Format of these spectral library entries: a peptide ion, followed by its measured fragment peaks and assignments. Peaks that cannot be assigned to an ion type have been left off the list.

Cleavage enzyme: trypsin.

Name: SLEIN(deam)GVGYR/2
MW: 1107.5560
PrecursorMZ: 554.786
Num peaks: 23
102.055 3 Imm-E
136.075 4 Imm-Y
158.092 3 y1-NH3
173.128 100 a2
175.119 12 y1
183.113 1 b2-H2O
201.123 45 b2
215.139 10 int. LE-CO
225.123 4 int. LE-H2O
229.118 1 int. IN(deam)
243.134 4 int. LE
312.155 3 b3-H2O
321.155 2 y2-NH3
330.165 17 b3
378.177 4 y3-NH3
395.203 16 y3
494.270 4 y4
534.267 2 y5-NH3
551.292 49 y5
666.319 42 y6
779.402 36 y7
890.434 7 y8-H2O
908.445 51 y8
Match confidence: 99%